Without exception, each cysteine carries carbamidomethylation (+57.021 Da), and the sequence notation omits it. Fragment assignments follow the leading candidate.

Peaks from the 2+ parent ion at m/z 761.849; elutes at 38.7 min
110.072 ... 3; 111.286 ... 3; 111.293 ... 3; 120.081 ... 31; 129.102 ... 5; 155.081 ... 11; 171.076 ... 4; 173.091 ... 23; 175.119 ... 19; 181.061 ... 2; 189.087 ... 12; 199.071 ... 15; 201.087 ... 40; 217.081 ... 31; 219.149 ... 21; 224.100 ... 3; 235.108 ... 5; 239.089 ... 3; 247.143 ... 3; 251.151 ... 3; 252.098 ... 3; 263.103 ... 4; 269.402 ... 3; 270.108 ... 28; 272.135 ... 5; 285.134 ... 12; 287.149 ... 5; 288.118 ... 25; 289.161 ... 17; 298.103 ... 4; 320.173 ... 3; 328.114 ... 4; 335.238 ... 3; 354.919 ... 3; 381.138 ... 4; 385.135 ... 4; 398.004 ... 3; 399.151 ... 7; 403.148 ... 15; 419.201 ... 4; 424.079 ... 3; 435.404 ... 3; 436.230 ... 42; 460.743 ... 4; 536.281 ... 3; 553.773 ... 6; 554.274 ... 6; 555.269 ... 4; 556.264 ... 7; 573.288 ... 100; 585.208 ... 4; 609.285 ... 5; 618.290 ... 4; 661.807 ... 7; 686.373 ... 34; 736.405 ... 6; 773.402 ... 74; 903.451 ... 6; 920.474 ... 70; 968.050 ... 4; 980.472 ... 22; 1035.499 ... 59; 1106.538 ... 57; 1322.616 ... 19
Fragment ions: 175.119 -> y1 +R, 289.161 -> y2 +N, 436.230 -> y3 +F, 573.288 -> y4 +H, 686.373 -> y5 +I, 773.402 -> y6 +S, 920.474 -> y7 +F, 460.743 -> y7++, 1035.499 -> y8 +D, 1106.538 -> y9 +A, 553.773 -> y9++, 618.290 -> y10++ +E, 1322.616 -> y11 +S, 661.807 -> y11++, 201.087 -> b2 +AE, 288.118 -> b3 +S, 272.135 -> y2-NH3, 419.201 -> y3-NH3, 556.264 -> y4-NH3, 903.451 -> y7-NH3, 609.285 -> y10-H2O++, 270.108 -> b3-H2O, 399.151 -> b4-H2O, 173.091 -> a2, 189.087 -> internal ES-CO, 199.071 -> internal ES-H2O, 217.081 -> internal ES, 235.108 -> internal FS, 251.151 -> internal IH, 263.103 -> internal DF, 285.134 -> internal HF, 403.148 -> internal SEAD, 110.072 -> imm. H, 120.081 -> imm. F, 554.274 -> y9++ isotope
Proposed peptides: {"AESEADFSIHFNR": 0.99}
Mods: none
Intensity explained: 84%
Cleavages seen: 11 of 12
Residues whose order the peaks leave open: A1-E2

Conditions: The biological material was derived from Homo sapiens. Fragmentation used: HCD.